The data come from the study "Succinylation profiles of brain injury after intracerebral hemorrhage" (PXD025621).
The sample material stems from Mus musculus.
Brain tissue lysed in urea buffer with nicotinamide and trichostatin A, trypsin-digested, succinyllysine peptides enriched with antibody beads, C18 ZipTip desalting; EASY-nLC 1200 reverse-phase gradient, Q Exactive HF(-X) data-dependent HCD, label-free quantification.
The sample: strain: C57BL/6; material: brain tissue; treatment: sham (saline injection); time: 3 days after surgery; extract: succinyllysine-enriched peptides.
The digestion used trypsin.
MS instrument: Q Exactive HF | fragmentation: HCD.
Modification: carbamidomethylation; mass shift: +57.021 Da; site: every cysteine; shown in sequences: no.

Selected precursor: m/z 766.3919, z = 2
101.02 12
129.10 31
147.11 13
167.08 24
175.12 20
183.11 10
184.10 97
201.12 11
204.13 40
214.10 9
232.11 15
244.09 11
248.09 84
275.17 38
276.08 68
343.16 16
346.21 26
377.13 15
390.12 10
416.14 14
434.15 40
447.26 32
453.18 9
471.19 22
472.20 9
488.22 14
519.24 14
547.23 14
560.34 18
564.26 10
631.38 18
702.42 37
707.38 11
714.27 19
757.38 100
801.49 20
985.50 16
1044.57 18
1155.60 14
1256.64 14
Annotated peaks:
ion	m/z
y1	147.11
y2	204.13
y3	275.17
y4	346.21
y5	447.26
y6	560.34
y7	631.38
y8	702.42
y9	801.49
y11	1044.57
b3	488.22
y1-H2O	129.10
b3-NH3	471.19
b5-NH3	714.27
a2	232.11
precursor-H2O++	757.38
internal-NE	244.09
internal-K[Succinyl]N	343.16
internal-K[Succinyl]NE	472.20
Leading candidate: QMK[Succinyl]NEVAALTAAGK, confident, 99%
Modifications: succinylation on K3
Calculated monoisotopic mass: 1530.7712 Da
Share of listed intensity explained: 49%
Protein's organism: Mus musculus
Precursor neutral mass: 1530.769 Da